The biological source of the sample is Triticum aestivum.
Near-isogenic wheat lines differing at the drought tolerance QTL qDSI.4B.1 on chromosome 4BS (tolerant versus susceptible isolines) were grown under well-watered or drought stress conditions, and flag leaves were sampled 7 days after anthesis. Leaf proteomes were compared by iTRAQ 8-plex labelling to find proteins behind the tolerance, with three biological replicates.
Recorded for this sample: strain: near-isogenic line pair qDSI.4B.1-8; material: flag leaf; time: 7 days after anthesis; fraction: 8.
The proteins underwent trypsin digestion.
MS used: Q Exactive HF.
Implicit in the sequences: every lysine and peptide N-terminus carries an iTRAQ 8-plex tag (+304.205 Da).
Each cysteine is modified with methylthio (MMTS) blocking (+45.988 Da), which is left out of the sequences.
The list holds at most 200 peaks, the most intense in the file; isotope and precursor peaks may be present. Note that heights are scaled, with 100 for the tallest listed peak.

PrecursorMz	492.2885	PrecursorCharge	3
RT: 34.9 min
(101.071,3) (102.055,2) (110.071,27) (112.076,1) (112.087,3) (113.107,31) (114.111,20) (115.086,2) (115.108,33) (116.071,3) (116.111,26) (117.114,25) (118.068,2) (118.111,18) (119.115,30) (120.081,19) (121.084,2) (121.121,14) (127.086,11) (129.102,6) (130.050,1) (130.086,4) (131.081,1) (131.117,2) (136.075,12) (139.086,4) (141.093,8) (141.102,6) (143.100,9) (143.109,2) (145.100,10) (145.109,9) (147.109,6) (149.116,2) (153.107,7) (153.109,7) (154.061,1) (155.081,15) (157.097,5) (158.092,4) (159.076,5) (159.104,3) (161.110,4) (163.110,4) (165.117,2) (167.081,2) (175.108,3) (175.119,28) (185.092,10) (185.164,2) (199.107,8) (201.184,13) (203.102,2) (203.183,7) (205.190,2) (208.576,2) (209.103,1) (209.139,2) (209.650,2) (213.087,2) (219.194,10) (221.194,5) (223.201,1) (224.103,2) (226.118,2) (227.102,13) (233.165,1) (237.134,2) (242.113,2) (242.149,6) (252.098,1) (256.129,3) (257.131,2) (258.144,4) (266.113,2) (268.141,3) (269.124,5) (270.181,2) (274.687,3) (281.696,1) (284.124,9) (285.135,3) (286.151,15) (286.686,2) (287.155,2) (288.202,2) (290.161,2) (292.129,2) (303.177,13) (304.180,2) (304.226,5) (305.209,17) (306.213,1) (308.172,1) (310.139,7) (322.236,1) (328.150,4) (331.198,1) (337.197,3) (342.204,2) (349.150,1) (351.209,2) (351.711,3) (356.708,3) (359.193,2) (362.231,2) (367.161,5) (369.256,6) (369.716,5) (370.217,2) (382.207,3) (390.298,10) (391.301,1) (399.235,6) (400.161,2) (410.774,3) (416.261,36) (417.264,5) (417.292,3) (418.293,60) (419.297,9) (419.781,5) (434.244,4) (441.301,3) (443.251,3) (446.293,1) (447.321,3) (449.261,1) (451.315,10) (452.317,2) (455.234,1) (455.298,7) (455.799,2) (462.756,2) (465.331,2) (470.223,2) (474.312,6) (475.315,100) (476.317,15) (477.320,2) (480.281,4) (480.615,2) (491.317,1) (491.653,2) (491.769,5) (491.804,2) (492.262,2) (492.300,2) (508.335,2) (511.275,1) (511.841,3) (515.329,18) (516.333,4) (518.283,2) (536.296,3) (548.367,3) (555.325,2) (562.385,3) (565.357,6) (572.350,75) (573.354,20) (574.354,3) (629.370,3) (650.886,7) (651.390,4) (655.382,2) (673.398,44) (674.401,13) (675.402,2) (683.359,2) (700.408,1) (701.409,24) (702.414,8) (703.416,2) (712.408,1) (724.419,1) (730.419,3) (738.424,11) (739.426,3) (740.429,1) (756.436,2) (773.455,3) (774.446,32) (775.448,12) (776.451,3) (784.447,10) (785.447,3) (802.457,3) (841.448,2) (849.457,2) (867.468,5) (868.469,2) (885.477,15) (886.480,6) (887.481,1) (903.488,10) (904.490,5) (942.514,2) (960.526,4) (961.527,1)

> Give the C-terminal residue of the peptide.
That is arginine (R).

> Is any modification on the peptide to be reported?
None.

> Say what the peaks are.
175.119 y1 +R
303.177 y2 +Q
416.261 y3 +I
515.329 y4 +V
572.350 y5 +G
673.398 y6 +T
774.446 y7 +T
903.488 y8 +E
418.293 b1 +L
475.315 b2 +G
701.409 b4 +PE
802.457 b5 +T
960.526 b7 +TG
158.092 y1-NH3
286.151 y2-NH3
399.235 y3-NH3
555.325 y5-NH3
655.382 y6-H2O
756.436 y7-H2O
885.477 y8-H2O
784.447 b5-H2O
942.514 b7-H2O
390.298 a1
447.321 a2
127.086 int GP-CO
129.102 int GV-CO
131.081 int TG-CO
155.081 int GP
157.097 int GV
159.076 int TG
175.108 int TT-CO
185.092 int TT-H2O
199.107 int PE-CO
203.102 int TT
227.102 int PE
242.149 int IQ
258.144 int TGV
266.113 int GPE-H2O
270.181 int GVI
284.124 int GPE
310.139 int PET-H2O
328.150 int PET
359.193 int TTGV
101.071 Imm-Q
102.055 Imm-E
112.087 Imm-R-NH3
305.209 intact tag
113.107 reporter ion
114.111 reporter ion
115.108 reporter ion
116.111 reporter ion
117.114 reporter ion
118.111 reporter ion
119.115 reporter ion
121.121 reporter ion
287.155 y2-NH3 M+1
304.180 y2 M+1
306.213 intact tag M+1
391.301 a1 M+1
417.264 y3 M+1
419.297 b1 M+1
476.317 b2 M+1
477.320 b2 M+2
516.333 y4 M+1
573.354 y5 M+1
574.354 y5 M+2
674.401 y6 M+1
675.402 y6 M+2
702.414 b4 M+1
703.416 b4 M+2
775.448 y7 M+1
776.451 y7 M+2
785.447 b5-H2O M+1
886.480 y8-H2O M+1
887.481 y8-H2O M+2
904.490 y8 M+1
961.527 b7 M+1

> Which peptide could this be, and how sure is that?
{"LGPETTGVIQR": 0.99}

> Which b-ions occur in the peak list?
b1, b2, b4, b5 and b7.

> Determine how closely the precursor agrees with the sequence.
The error is -1.4 ppm, given a calculated m/z of 492.2892.

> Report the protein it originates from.
Glutamine synthetase (CFC21_019454, A0A9R1E6Q3), residues 48 to 58 (other genes whose proteins hold it: 4).